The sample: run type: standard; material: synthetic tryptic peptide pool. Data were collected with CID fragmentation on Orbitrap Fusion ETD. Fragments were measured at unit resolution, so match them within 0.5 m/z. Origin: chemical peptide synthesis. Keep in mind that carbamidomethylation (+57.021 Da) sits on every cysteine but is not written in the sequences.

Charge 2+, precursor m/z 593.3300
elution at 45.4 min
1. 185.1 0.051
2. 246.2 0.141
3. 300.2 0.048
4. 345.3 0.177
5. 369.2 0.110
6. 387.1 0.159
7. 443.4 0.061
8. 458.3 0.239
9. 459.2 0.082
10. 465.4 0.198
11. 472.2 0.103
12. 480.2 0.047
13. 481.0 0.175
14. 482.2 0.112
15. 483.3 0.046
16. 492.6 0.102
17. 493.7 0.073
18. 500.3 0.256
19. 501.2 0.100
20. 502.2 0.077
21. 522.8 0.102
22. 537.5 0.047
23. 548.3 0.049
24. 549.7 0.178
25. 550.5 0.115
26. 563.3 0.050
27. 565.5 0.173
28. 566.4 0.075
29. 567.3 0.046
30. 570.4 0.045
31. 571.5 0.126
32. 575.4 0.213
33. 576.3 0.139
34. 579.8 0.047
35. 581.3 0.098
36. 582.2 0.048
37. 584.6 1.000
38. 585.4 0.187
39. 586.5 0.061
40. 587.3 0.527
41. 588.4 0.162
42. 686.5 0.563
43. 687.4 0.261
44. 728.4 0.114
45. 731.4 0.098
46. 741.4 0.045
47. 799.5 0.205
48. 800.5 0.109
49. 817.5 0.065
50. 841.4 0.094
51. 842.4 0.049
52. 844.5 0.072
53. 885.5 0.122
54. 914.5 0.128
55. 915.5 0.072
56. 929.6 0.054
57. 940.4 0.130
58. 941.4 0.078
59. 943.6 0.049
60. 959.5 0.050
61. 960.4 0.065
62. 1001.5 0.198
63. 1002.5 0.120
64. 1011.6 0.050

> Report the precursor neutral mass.
1184.645 Da, calculated as (m/z − 1.00728) × 2.

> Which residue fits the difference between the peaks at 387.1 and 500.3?
The gap is 113.2, which matches leucine or isoleucine (L/I), residue mass 113.1.

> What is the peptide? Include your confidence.
SPSDLVELVAR, firm

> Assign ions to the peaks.
246.2 y2, 345.3 y3, 458.3 y4, 587.3 y5, 686.5 y6, 799.5 y7, 914.5 y8, 1001.5 y9, 549.7 y10++, 185.1 b2, 387.1 b4, 500.3 b5, 728.4 b7, 841.4 b8, 940.4 b9, 1011.6 b10, 570.4 y5-NH3, 369.2 b4-H2O, 581.3 b6-H2O, 472.2 a5, 584.6 p-H2O++, 459.2 y4 isotope, 501.2 b5 isotope, 582.2 b6-H2O isotope, 588.4 y5 isotope, 687.4 y6 isotope, 800.5 y7 isotope, 842.4 b8 isotope, 915.5 y8 isotope, 941.4 b9 isotope, 1002.5 y9 isotope

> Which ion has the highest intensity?
The signal at m/z 584.6 corresponds to p-H2O++, namely the whole peptide after loss of water.